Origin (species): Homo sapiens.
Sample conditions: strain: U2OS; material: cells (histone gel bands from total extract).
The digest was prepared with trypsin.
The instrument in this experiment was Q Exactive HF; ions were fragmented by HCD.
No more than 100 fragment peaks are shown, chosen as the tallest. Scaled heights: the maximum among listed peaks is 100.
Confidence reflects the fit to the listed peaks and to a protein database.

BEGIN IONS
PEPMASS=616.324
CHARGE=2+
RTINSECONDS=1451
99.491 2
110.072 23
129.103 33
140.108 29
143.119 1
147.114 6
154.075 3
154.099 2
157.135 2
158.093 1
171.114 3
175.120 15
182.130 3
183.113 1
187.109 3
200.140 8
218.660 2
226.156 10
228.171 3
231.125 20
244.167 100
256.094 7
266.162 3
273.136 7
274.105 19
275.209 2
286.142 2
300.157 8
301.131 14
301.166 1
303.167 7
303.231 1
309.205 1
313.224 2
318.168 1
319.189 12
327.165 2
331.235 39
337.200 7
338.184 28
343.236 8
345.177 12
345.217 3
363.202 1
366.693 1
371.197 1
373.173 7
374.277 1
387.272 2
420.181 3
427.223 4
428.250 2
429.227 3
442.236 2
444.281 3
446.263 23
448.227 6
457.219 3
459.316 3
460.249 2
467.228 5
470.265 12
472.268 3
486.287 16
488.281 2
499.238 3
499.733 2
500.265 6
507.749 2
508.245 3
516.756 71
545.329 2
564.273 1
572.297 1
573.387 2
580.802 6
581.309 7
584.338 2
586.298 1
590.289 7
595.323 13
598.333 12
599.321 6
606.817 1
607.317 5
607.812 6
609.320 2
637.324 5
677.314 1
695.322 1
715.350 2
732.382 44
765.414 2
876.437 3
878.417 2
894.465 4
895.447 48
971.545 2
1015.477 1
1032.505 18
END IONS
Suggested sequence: AKHYHKEYR, near certain, 99%
Modified residues: none; Molecular formula: C56H82N18O14; Calculated monoisotopic mass: 1230.6258 Da; Intensity explained: 44%; Backbone bonds with an ion: 8 of 8; Protein: Large ribosomal subunit protein uL30 (RPL7, P18124); Taxon: Homo sapiens; Order not fixed by the main ion series: none
Ions assigned:
ion	m/z
y7++	516.756
y6	895.447
y5	732.382
y2	338.184
Imm-H	110.072
y7	1032.505
y1	175.120
int. HY	301.131
y4	595.323
b3-H2O	319.189
b2	200.140
int. HY-CO	273.136
b3	337.200
y8++	580.802
b4	500.265
precursor-NH3++	607.812
y6++	448.227
precursor-H2O++	607.317
y3	467.228
b5	637.324
b7	894.465
int. KH	266.162
b2-H2O	182.130
y7-NH3++	508.245
int. KHY	429.227
a4	472.268
y6-NH3	878.417
y7-H2O++	507.749
y5-NH3	715.350
b6	765.414
y7-NH3	1015.477
y8-NH3++	572.297
a3	309.205
b2-NH3	183.113
y5++	366.693
y1-NH3	158.093